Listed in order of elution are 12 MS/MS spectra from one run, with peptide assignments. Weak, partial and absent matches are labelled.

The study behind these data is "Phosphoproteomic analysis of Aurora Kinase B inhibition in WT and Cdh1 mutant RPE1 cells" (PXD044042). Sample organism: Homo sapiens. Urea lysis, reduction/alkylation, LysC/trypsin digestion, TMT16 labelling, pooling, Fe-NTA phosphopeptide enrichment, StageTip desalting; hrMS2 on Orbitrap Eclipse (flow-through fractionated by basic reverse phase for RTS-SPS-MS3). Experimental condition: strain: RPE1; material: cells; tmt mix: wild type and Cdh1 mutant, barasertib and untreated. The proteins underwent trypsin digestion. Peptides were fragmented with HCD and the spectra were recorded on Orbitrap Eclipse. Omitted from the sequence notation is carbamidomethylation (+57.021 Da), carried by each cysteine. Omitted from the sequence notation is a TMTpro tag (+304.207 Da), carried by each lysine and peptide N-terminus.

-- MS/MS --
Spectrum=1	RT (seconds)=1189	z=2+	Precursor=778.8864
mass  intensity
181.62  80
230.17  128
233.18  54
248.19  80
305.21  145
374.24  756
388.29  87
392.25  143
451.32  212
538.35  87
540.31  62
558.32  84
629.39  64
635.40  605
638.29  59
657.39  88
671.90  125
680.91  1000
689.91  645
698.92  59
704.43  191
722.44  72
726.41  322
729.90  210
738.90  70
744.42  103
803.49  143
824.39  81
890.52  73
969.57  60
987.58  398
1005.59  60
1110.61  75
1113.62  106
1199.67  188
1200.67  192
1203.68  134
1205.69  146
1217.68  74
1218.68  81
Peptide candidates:
1. S(+79.97)PSVS(+79.97)PSK | near certain
Formula: C49[13C]14H109N11[15N]4O25P2; Mass error: +2.4 ppm; Source protein: Syndetin (VPS50, Q96JG6); Residues the ladder does not order: S1-S5
Fragment matches:
- y(3), 635.40
- y(7)-H3PO4, 987.58
- y(1), 451.32
- precursor-H3PO4^2+, 729.90
- y(4)-H3PO4, 704.43
- intact tag, 305.21
- y(5)-H3PO4, 803.49
- b(4)-H3PO4, 657.39
- y(2), 538.35
- b(3)-H3PO4, 558.32
- b(5)-H3PO4, 824.39
- y(6)-H3PO4, 890.52
- b(3)-H2O, 638.29

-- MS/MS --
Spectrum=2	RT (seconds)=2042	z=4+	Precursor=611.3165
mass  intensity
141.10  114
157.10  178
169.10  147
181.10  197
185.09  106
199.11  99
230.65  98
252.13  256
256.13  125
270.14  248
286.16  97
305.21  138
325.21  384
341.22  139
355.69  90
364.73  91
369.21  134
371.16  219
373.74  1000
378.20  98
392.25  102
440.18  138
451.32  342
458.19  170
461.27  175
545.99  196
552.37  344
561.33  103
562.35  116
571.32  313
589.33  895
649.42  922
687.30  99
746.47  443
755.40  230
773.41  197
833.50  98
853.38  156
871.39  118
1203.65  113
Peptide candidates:
1. SS(+79.97)QPSPTAVPASDSPPTK | very likely
Formula: C90[13C]14H171N22[15N]4O38P; Mass error: +1.3 ppm; Source protein: MAP7 domain-containing protein 1 (MAP7D1, Q3KQU3); Residues the ladder does not order: S2-Q3, P4-S5, P6-V9, P10-D13
Fragment matches:
- y(4)^2+, 373.74
- y(3), 649.42
- b(3)-H3PO4, 589.33
- y(4), 746.47
- y(3)^2+, 325.21
- y(2), 552.37
- y(1), 451.32
- PTA-H2O internal, 252.13
- PTA internal, 270.14
- PASD internal, 371.16
- PT-H2O internal, 181.10
- b(5)-H3PO4, 773.41
- PS-CO internal, 157.10
- b(2)-H3PO4, 461.27
- PASDS internal, 458.19
- b(5)-H2O, 853.38
- PA internal, 169.10
- intact tag, 305.21
- PTAV internal, 369.21
- PAS internal, 256.13
- b(5), 871.39
- PA-CO internal, 141.10
- y(9), 1203.65
- PS internal, 185.09
- b(1), 392.25
- b(3), 687.30
- PT internal, 199.11
- y(5), 833.50
- y(4)-H2O^2+, 364.73

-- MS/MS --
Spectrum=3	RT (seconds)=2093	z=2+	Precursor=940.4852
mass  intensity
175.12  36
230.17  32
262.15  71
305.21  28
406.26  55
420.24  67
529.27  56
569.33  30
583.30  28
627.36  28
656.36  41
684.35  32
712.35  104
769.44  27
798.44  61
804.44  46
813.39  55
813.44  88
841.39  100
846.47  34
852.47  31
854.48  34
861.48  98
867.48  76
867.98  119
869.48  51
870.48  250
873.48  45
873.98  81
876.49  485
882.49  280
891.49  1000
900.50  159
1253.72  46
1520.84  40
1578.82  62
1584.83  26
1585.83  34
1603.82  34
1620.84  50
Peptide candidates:
1. TYSLGSALRPST(+79.97)SR | toss-up
2. TYSLGSALRPS(+79.97)TSR | toss-up
These differ only in where the modification sits.
Source protein: Vimentin (VIM, P08670)
Fragment matches under the best match:
- precursor-H3PO4^2+, 891.49
- y(2), 262.15
- y(5)-H3PO4, 529.27
- b(1), 406.26
- b(13)-H3PO4^2+, 804.44
- b(9), 1253.72
- b(3), 656.36
- b(12)-H3PO4, 1520.84
- y(1), 175.12
- b(2), 569.33
- intact tag, 305.21
- b(9)^2+, 627.36
- b(4), 769.44

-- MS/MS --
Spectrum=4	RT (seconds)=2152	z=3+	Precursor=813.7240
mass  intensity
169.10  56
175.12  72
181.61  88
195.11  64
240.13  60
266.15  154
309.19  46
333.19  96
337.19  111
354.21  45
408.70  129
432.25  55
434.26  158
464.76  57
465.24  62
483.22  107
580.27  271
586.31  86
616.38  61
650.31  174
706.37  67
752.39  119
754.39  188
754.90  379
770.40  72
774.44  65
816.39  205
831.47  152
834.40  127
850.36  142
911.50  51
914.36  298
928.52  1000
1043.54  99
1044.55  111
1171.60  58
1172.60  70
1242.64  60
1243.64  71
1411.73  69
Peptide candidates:
1. EM(+15.99)S(+79.97)PSPPAAQDPGGTALVSAR | very likely
2. EM(+15.99)SPS(+79.97)PPAAQDPGGTALVSAR | long shot
These differ only in where the modification sits.
Formula: C93[13C]7H165N26[15N]2O38PS; Mass error: +1.2 ppm; Source protein: Centrosomal protein of 170 kDa protein B (CEP170B, Q9Y4F5); Residues the ladder does not order: M2-S5, P6-A8, G14-T15, A16-L17, S19-A20
Fragment matches under the best match:
- y(10), 928.52
- b(5)-H2O, 914.36
- PPAAQD internal, 580.27
- y(16)^2+, 754.39
- b(3)-H3PO4, 650.31
- b(1), 434.26
- PPA internal, 266.15
- y(9), 831.47
- b(5)-H3PO4, 834.40
- y(11) isotope, 1044.55
- PPAA internal, 337.19
- PAAQD internal, 483.22
- y(11), 1043.54
- y(3), 333.19
- y(1), 175.12
- y(13) isotope, 1243.64
- y(12) isotope, 1172.60
- y(8), 774.44
- PP internal, 195.11
- PPAAQ internal, 465.24
- y(6), 616.38
- PAA internal, 240.13
- y(13), 1242.64
- y(12), 1171.60
- y(10)^2+, 464.76
- PA internal, 169.10
- y(4), 432.25

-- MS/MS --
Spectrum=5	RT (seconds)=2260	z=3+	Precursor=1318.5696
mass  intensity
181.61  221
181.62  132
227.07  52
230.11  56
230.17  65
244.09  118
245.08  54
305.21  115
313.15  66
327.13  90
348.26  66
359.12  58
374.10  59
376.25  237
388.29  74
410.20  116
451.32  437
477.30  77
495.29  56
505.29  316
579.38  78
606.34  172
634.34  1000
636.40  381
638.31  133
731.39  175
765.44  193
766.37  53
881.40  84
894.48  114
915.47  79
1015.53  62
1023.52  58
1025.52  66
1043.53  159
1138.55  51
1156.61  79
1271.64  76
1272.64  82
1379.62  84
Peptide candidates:
1. AEEPPSQLDQDTQVQDM(+15.99)DEGS(+79.97)DDEEEGQK | very likely
2. AEEPPSQLDQDT(+79.97)QVQDM(+15.99)DEGSDDEEEGQK | long shot
These differ only in where the modification sits.
Formula: C144[13C]14H248N37[15N]4O72PS; Mass error: +1.4 ppm; Source protein: Splicing factor 3A subunit 1 (SF3A1, Q15459); Residues the ladder does not order: P5-S6, Q10-D22
Fragment matches under the best match:
- b(3), 634.34
- y(1), 451.32
- y(3), 636.40
- b(2), 505.29
- b(1), 376.25
- y(4), 765.44
- b(4), 731.39
- a(3), 606.34
- b(7), 1043.53
- PPSQLD internal, 638.31
- DQ internal, 244.09
- PPSQ internal, 410.20
- intact tag, 305.21
- y(5), 894.48
- y(10)-H3PO4, 1379.62
- b(9) isotope, 1272.64
- b(8), 1156.61
- b(6), 915.47
- y(2), 579.38
- a(2), 477.30
- b(9), 1271.64
- PSQ internal, 313.15
- a(1), 348.26
- b(7)-H2O, 1025.52
- a(7), 1015.53
- DQD internal, 359.12
- y(6), 1023.52
- TQ internal, 230.11
- DE internal, 245.08
- DE-H2O internal, 227.07
- y(7), 1138.55

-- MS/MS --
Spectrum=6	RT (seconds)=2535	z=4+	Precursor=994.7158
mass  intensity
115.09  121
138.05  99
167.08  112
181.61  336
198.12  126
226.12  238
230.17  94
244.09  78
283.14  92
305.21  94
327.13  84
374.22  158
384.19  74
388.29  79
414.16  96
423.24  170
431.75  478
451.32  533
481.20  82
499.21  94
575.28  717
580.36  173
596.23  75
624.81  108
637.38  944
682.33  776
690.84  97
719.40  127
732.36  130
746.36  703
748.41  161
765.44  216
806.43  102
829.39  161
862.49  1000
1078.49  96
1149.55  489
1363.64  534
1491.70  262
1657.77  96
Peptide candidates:
1. REESPMDVDQPS(+79.97)PSAQDTQSIASDGTPQGEK | very likely
Formula: C148[13C]14H262N41[15N]4O66PS; Mass error: +0.1 ppm; Source protein: E3 ubiquitin-protein ligase HUWE1 (HUWE1, Q7Z6Z7); Residues the ladder does not order: R1-E3, P5-D7, P11-T26
Fragment matches:
- y(5), 862.49
- y(3), 637.38
- b(9)^2+, 682.33
- b(7)^2+, 575.28
- b(10)^2+, 746.36
- b(9), 1363.64
- y(1), 451.32
- b(7), 1149.55
- y(5)^2+, 431.75
- b(10), 1491.70
- QP internal, 226.12
- y(4), 765.44
- y(2), 580.36
- y(5)-NH3^2+, 423.24
- b(12)-H3PO4^2+, 829.39
- y(4)-NH3, 748.41
- y(4)-H2O^2+, 374.22
- b(3), 719.40
- QP-CO internal, 198.12
- b(8)^2+, 624.81
- b(4), 806.43
- b(17)-H3PO4^2+, 1078.49
- b(12)-H3PO4, 1657.77
- PSAQD internal, 499.21
- intact tag, 305.21
- PQG internal, 283.14
- DQ internal, 244.09
- PSAQ internal, 384.19

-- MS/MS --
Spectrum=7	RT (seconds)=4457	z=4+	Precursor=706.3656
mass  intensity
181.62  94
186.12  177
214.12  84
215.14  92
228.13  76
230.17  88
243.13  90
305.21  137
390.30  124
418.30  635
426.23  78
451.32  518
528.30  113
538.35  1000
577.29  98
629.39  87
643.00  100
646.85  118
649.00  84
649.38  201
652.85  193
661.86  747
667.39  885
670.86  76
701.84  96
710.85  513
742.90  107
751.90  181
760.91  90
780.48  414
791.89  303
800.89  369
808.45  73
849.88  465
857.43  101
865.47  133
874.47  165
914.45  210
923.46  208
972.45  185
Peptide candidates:
1. LPNNS(+79.97)SRPST(+79.97)PTINVLESK | toss-up
2. LPNNSS(+79.97)RPST(+79.97)PTINVLESK | long shot
3. LPNNS(+79.97)SRPS(+79.97)TPTINVLESK | long shot
4. LPNNSS(+79.97)RPS(+79.97)TPTINVLESK | long shot
These differ only in where the modification sits.
Source protein: Histone-lysine N-methyltransferase EZH2 (EZH2, Q15910)
Fragment matches under the best match:
- y(2), 538.35
- y(3), 667.39
- b(1), 418.30
- y(1), 451.32
- b(10)-H3PO4^2+, 710.85
- b(12)-H2O^2+, 849.88
- y(4), 780.48
- b(14)-H3PO4^2+, 923.46
- y(3)-H2O, 649.38
- b(14)^2+, 972.45
- NV-CO internal, 186.12
- intact tag, 305.21
- a(1), 390.30
- b(7)-H3PO4^2+, 528.30
- b(7)^2+, 577.29
- TI internal, 215.14
- LE internal, 243.13
- b(3), 629.39
- NV internal, 214.12
- PTIN internal, 426.23
- IN internal, 228.13

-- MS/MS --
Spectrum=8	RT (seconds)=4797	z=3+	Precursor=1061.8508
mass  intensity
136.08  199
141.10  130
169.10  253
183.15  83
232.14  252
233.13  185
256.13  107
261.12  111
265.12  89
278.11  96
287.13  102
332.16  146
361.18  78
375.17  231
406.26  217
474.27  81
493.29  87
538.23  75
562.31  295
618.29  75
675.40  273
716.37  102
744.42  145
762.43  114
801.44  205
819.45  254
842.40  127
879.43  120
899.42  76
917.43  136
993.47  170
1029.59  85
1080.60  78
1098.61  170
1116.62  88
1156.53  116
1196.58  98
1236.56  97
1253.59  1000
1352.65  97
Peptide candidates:
1. TSS(+79.97)ISGPLSPAYTGQVPYNYNQLEGR | very likely
Formula: C131[13C]7H213N34[15N]2O48P; Mass error: +1.9 ppm; Source protein: Isoform 2 of Spectrin beta chain, non-erythrocytic 1 (SPTBN1, Q01082-3); Residues the ladder does not order: S3-G6, P7-Q15, N21-Q22, G25-R26
Fragment matches:
- y(10), 1253.59
- b(3)-H3PO4, 562.31
- b(4)-H3PO4, 675.40
- b(6)-H3PO4, 819.45
- PA internal, 169.10
- y(2), 232.14
- PYN internal, 375.17
- b(1), 406.26
- Y immonium, 136.08
- PY-CO internal, 233.13
- y(8), 993.47
- PAY internal, 332.16
- b(6), 917.43
- PA-CO internal, 141.10
- b(5)-H2O, 842.40
- y(7), 879.43
- y(9), 1156.53
- b(5)-H3PO4, 762.43
- PY internal, 261.12
- SPA internal, 256.13
- y(6), 716.37
- TGQ internal, 287.13
- b(9)-H2O, 1196.58
- y(11), 1352.65
- y(10)-NH3, 1236.56
- YN internal, 278.11
- YT internal, 265.12
- b(9)-H3PO4, 1116.62
- b(2), 493.29
- b(8)-H3PO4, 1029.59
- y(4), 474.27
- y(3), 361.18
- b(6)-H2O, 899.42
- PYNY internal, 538.23
- y(10)-H2O^2+, 618.29

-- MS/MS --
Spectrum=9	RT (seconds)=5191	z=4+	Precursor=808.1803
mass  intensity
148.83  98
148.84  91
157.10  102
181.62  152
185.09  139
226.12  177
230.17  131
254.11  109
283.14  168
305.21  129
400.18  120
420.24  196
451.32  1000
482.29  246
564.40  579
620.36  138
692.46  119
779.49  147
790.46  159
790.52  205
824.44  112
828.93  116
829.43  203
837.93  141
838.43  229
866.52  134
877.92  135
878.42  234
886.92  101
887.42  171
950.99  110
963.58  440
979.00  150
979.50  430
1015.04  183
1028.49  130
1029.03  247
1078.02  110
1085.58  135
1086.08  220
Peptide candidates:
1. DLSLGLDDSRTNT(+79.97)PQGVLPSSQLK | toss-up
2. DLSLGLDDS(+79.97)RTNTPQGVLPSSQLK | long shot
3. DLSLGLDDSRT(+79.97)NTPQGVLPSSQLK | long shot
These differ only in where the modification sits.
Source protein: Cyclin-dependent kinase 13 (CDK13, Q14004)
Fragment matches under the best match:
- y(1), 451.32
- y(2), 564.40
- y(6), 963.58
- y(6)^2+, 482.29
- b(13)-H2O^2+ isotope, 878.42
- b(13)-H3PO4^2+ isotope, 838.43
- b(1), 420.24
- PQ internal, 226.12
- b(13)^2+ isotope, 887.42
- PQG internal, 283.14
- b(5), 790.46
- b(16)-H3PO4^2+, 979.00
- y(4), 779.49
- b(13)-H3PO4^2+, 837.93
- PS internal, 185.09
- b(3), 620.36
- b(13)-H2O^2+, 877.92
- y(5), 866.52
- intact tag, 305.21
- PSSQ internal, 400.18
- y(3), 692.46
- GV internal, 157.10
- b(13)^2+, 886.92

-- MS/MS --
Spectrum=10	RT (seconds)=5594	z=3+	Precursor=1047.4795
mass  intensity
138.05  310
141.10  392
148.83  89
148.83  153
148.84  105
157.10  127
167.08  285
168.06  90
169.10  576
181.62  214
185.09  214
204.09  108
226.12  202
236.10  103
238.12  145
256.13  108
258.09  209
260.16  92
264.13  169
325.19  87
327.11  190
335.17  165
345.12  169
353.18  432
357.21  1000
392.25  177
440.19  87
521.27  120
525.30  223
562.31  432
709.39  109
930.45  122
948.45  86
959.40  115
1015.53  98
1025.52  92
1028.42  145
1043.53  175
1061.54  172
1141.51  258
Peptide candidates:
1. STS(+79.97)PSDSLPCSLAGSPAPS(+79.97)PAPSPAPAGL | toss-up
2. STS(+79.97)PSDSLPCSLAGS(+79.97)PAPSPAPSPAPAGL | long shot
3. STS(+79.97)PSDSLPCSLAGSPAPSPAPS(+79.97)PAPAGL | long shot
4. STS(+79.97)PSDS(+79.97)LPCSLAGSPAPSPAPSPAPAGL | long shot
These differ only in where the modification sits.
Fragment matches under the best match:
- y(4), 357.21
- SPAP internal, 353.18
- b(3)-H3PO4, 562.31
- b(8)-H2O, 1141.51
- y(6), 525.30
- PAG internal, 226.12
- PCS-H2O internal, 327.11
- b(1), 392.25
- b(8)-H3PO4, 1061.54
- PCS internal, 345.12
- b(7)-H2O, 1028.42
- SPA-H2O internal, 238.12
- PAPSPA internal, 521.27
- b(6), 959.40
- y(8), 709.39
- SPA internal, 256.13
- y(3), 260.16
- b(7)-H3PO4, 948.45

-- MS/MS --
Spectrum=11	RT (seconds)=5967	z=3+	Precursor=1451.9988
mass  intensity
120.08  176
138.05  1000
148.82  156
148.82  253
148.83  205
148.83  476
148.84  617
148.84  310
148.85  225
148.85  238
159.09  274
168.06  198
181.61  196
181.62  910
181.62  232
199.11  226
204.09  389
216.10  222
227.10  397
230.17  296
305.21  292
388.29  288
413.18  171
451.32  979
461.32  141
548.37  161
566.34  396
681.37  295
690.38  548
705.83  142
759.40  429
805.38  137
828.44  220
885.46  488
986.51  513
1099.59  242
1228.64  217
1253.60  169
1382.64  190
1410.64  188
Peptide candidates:
1. RNDS(+79.97)YTEEEPEWFSAGPTSQSETIELTGFDDK | toss-up
2. RNDSYT(+79.97)EEEPEWFSAGPTSQSETIELTGFDDK | long shot
These differ only in where the modification sits.
Fragment matches under the best match:
- y(1), 451.32
- b(3), 690.38
- y(6), 986.51
- y(5), 885.46
- b(4)-H3PO4, 759.40
- y(2), 566.34
- y(3), 681.37
- intact tag, 305.21
- W immonium, 159.09
- y(7), 1099.59
- SAG internal, 216.10
- y(4), 828.44
- y(8), 1228.64
- b(9)-H3PO4, 1410.64
- F immonium, 120.08
- PEW internal, 413.18
- b(9)-H3PO4^2+, 705.83
- b(1), 461.32

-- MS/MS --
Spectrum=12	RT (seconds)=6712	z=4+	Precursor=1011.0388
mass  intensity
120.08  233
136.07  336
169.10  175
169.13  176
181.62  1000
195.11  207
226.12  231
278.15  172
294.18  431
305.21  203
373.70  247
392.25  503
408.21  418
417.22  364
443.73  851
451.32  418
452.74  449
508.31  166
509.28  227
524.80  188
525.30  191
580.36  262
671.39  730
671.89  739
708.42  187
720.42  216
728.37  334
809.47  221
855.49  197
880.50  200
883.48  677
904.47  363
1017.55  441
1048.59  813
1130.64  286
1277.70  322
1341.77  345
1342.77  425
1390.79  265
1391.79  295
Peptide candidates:
1. SPQESALLFIPVHS(+79.97)PSTEGPQLPPVPAATQEK | likely
2. SPQESALLFIPVHSPS(+79.97)TEGPQLPPVPAATQEK | long shot
3. SPQESALLFIPVHSPST(+79.97)EGPQLPPVPAATQEK | long shot
These differ only in where the modification sits.
Source protein: [F-actin]-monooxygenase MICAL3 (MICAL3, Q7RTP6)
Fragment matches under the best match:
- y(7), 1048.59
- y(10)^2+ isotope, 671.89
- y(10)^2+, 671.39
- b(1), 392.25
- b(7), 1017.55
- PPV internal, 294.18
- y(10) isotope, 1342.77
- y(1), 451.32
- b(6), 904.47
- y(10), 1341.77
- b(9), 1277.70
- b(10) isotope, 1391.79
- b(8), 1130.64
- b(10), 1390.79
- y(2), 580.36
- F immonium, 120.08
- y(4), 809.47
- intact tag, 305.21
- y(5), 880.50
- y(7)^2+ isotope, 525.30
- y(7)^2+, 524.80
- y(3), 708.42